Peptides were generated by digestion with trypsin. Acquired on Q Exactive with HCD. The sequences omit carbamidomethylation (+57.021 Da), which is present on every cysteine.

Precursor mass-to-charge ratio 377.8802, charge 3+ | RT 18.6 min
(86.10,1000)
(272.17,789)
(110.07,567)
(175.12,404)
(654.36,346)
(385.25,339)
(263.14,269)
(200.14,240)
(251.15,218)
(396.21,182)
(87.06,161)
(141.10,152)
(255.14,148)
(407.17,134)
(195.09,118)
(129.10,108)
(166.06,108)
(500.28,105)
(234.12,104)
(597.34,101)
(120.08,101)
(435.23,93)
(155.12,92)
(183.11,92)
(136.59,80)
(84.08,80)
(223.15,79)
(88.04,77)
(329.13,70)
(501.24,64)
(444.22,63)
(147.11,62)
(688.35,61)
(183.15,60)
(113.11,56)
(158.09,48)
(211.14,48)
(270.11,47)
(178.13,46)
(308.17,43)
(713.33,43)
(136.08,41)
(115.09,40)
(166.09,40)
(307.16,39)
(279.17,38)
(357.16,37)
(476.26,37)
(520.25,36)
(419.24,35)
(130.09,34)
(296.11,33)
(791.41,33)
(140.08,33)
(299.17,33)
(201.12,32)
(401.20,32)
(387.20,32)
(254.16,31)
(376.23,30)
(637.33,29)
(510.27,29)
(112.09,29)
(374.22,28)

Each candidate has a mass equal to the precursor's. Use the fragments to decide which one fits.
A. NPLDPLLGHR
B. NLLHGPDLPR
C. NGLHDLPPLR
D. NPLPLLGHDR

NLLHGPDLPR, labeled B. Ion matches (b and y): 1 for A, 10 for B, 2 for C and 1 for D.

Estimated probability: 0.99
Labelled peaks: 86.10 = imm(L/I), 87.06 = a1, 88.04 = imm(D), 110.07 = imm(H), 112.09 = imm(R-NH3), 136.59 = y2²⁺, 158.09 = y1-NH3, 175.12 = y1, 183.15 = LP-CO internal, 195.09 = HG internal, 200.14 = a2, 211.14 = LP internal, 223.15 = LH-CO internal, 251.15 = LH internal, 254.16 = y2-H2O, 255.14 = y2-NH3, 270.11 = GPD internal, 272.17 = y2, 299.17 = y5²⁺, 308.17 = LHG internal, 385.25 = y3, 387.20 = y7-H2O²⁺, 396.21 = y7²⁺, 407.17 = HGPD internal, 500.28 = y4, 597.34 = y5, 637.33 = y6-NH3, 654.36 = y6, 791.41 = y7